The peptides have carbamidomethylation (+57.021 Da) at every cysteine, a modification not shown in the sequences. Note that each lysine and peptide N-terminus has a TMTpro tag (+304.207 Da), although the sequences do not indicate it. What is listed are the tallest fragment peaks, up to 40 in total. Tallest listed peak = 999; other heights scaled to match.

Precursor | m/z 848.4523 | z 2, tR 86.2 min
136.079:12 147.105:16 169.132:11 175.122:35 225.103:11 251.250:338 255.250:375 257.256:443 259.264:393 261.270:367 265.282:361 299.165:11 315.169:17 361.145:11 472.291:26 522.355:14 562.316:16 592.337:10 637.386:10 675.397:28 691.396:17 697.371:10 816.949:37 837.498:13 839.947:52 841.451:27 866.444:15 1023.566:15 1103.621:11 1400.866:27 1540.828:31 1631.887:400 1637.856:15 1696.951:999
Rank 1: SLADM[Oxidation]TAVDVPTR, 0.90
PTMs: oxidation on M5 | Chemical formula: C65[13C]7H123N17[15N]2O25S | Calculated mass: 1694.8834 Da | Explained intensity: 4% | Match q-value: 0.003 | Protein match: NADH dehydrogenase [ubiquinone] iron-sulfur protein 3, mitochondrial (Ndufs3, G3GYL3) | Protein positions: 109-121 | Organism: Cricetulus griseus
Interpreted peaks: p-NH3++ 839.947 | y1 175.122 | y8-NH3 841.451 | y4 472.291 | b4 691.396

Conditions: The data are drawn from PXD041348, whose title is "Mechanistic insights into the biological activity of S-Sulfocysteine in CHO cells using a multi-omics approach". organism=Cricetulus griseus. Sample details: run type: fraction series; strain: CHO-K1 GS; material: cells; extract: tryptic peptides, high pH reversed-phase fraction; fraction: fraction 2. Proteolysis: trypsin. The instrument was timsTOF Pro.